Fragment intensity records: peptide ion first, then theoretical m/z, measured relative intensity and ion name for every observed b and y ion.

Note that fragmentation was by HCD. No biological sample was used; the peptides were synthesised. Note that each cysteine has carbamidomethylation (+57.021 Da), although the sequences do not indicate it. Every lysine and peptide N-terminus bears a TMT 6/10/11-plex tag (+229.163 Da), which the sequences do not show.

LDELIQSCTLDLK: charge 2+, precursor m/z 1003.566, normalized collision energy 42
	343.254 = 25.0 b1
	376.276 = 55.0 y1
	458.281 = 90.0 b2
	489.360 = 80.0 y2
	587.324 = 100.0 b3
	604.387 = 17.0 y3
	700.408 = 64.0 b4
	717.471 = 7.0 y4
	813.492 = 23.0 b5
	818.518 = 5.0 y5
	941.551 = 11.0 b6
	978.549 = 3.0 y6
	1028.583 = 4.0 b7
	1065.581 = 6.0 y7
	1188.613 = 1.0 b8
	1193.640 = 4.0 y8
	1289.661 = 1.0 b9
	1306.724 = 2.0 y9
	1517.772 = 3.0 b11

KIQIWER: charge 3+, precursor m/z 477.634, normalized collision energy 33
	175.119 = 100.0 y1
	294.218 = 23.0 b1(2+)
	304.162 = 3.0 y2
	350.760 = 13.0 b2(2+)
	414.789 = 69.0 b3(2+)
	471.331 = 66.0 b4(2+)
	490.241 = 8.0 y3
	564.371 = 29.0 b5(2+)
	587.428 = 4.0 b1
	603.325 = 11.0 y4
	628.892 = 49.0 b6(2+)
	731.383 = 9.0 y5
	828.571 = 3.0 b3
	844.468 = 9.0 y6
	941.655 = 3.0 b4

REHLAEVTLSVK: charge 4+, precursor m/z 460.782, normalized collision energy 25
	238.176 = 7.0 y2(2+)
	281.692 = 4.0 y3(2+)
	322.517 = 2.0 b6(3+)
	338.234 = 2.0 y4(2+)
	376.276 = 100.0 y1
	389.222 = 8.0 b8(3+)
	418.751 = 3.0 b5(2+)
	455.928 = 6.0 b10(3+)
	475.344 = 42.0 y2
	483.272 = 34.0 b6(2+)
	532.806 = 49.0 b7(2+)
	562.376 = 67.0 y3
	583.330 = 96.0 b8(2+)
	639.872 = 34.0 b9(2+)
	652.373 = 1.0 b3
	683.388 = 21.0 b10(2+)

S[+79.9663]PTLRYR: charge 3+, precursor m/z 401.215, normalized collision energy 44
	175.119 = 100.0 y1
	247.645 = 5.0 y3(2+)
	304.187 = 11.0 y4(2+)
	338.182 = 78.0 y2
	354.711 = 13.0 y5(2+)
	397.169 = 25.0 b1
	403.238 = 56.0 y6(2+)
	494.283 = 3.0 y3
	607.367 = 5.0 y4
	708.415 = 6.0 y5
	805.468 = 4.0 y6

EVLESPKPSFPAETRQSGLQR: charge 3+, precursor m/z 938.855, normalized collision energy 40
	175.119 = 53.0 y1
	303.178 = 5.0 y2
	359.213 = 100.0 b1
	416.262 = 2.0 y3
	422.741 = 2.0 y7(2+)
	458.281 = 62.0 b2
	473.265 = 20.0 y8(2+)
	560.315 = 10.0 y5
	571.365 = 38.0 b3
	621.379 = 28.0 b7(2+)
	688.374 = 12.0 y6
	695.365 = 3.0 y12(2+)
	700.408 = 52.0 b4
	713.421 = 6.0 b9(2+)
	786.956 = 5.0 b10(2+)
	787.440 = 39.0 b5
	844.475 = 2.0 y7
	945.522 = 8.0 y8
	986.046 = 3.0 b14(2+)
	1014.563 = 8.0 y16(2+)
	1058.079 = 5.0 y17(2+)
	1122.600 = 2.0 y18(2+)
	1171.641 = 7.0 b17(2+)
	1179.142 = 2.0 y19(2+)
	1241.751 = 5.0 b7
	1242.655 = 8.0 y11
	1320.724 = 10.0 b20(2+)
	1573.808 = 3.0 y14

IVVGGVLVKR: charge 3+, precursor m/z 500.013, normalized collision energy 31
	175.119 = 43.0 y1
	343.254 = 22.0 b1
	372.768 = 5.0 y4(2+)
	442.323 = 17.0 b2
	479.324 = 11.0 y7(2+)
	528.858 = 29.0 y8(2+)
	532.377 = 4.0 y2
	541.391 = 12.0 b3
	578.392 = 100.0 y9(2+)
	631.445 = 5.0 y3
	655.434 = 59.0 b5
	662.460 = 75.0 b9(2+)
	744.529 = 6.0 y4
	754.502 = 63.0 b6
	867.586 = 22.0 b7
	900.619 = 5.0 y6
	957.641 = 18.0 y7
	966.655 = 5.0 b8
	1056.709 = 11.0 y8
	1155.777 = 7.0 y9

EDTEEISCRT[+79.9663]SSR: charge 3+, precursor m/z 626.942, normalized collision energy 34
	175.119 = 35.0 y1
	262.151 = 10.0 y2
	343.653 = 8.0 y5(2+)
	349.183 = 35.0 y3
	359.213 = 8.0 b1
	467.184 = 5.0 y7(2+)
	474.240 = 41.0 b2
	523.726 = 13.0 y8(2+)
	575.287 = 18.0 b3
	675.314 = 17.0 b9(2+)
	704.330 = 62.0 b4
	833.373 = 100.0 b5
	946.457 = 13.0 b6

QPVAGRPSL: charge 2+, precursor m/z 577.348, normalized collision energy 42
	132.102 = 1.0 y1
	219.134 = 8.0 y2
	316.187 = 32.0 y3
	358.229 = 100.0 b1
	419.758 = 26.0 b6(2+)
	468.285 = 2.0 b7(2+)
	472.288 = 2.0 y4
	511.801 = 3.0 b8(2+)
	529.309 = 4.0 y5
	554.350 = 19.0 b3
	600.346 = 9.0 y6
	625.387 = 12.0 b4
	682.409 = 9.0 b5
	699.415 = 12.0 y7
	796.468 = 64.0 y8

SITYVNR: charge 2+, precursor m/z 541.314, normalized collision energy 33
	175.119 = 100.0 y1
	289.162 = 5.0 y2
	317.202 = 27.0 b1
	430.286 = 23.0 b2
	531.334 = 40.0 b3
	551.294 = 9.0 y4
	652.341 = 20.0 y5
	694.397 = 74.0 b4
	765.425 = 15.0 y6
	793.466 = 49.0 b5
	907.509 = 37.0 b6

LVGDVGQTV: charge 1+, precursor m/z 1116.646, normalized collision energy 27
	343.254 = 25.0 b1
	442.323 = 46.0 b2
	499.344 = 10.0 b3
	503.282 = 1.0 y5
	614.371 = 100.0 b4
	675.331 = 2.0 y7
	713.440 = 56.0 b5
	770.461 = 22.0 b6
	774.399 = 8.0 y8
	898.520 = 48.0 b7
	999.567 = 31.0 b8

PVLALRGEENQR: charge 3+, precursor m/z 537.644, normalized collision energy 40
	175.119 = 89.0 y1
	303.178 = 13.0 y2
	327.223 = 4.0 b1
	417.220 = 38.0 y3
	426.291 = 100.0 b2
	440.303 = 17.0 b6(2+)
	444.718 = 4.0 y7(2+)
	468.813 = 3.0 b7(2+)
	501.260 = 4.0 y8(2+)
	533.335 = 26.0 b8(2+)
	536.778 = 9.0 y9(2+)
	539.375 = 98.0 b3
	546.263 = 37.0 y4
	593.320 = 14.0 y10(2+)
	597.856 = 37.0 b9(2+)
	610.413 = 93.0 b4
	642.855 = 13.0 y11(2+)
	654.877 = 36.0 b10(2+)
	675.306 = 11.0 y5
	718.907 = 27.0 b11(2+)
	723.497 = 19.0 b5
	732.327 = 98.0 y6
	888.428 = 2.0 y7
	1072.549 = 2.0 y9
	1185.633 = 1.0 y10
	1284.702 = 1.0 y11
	1308.747 = 1.0 b10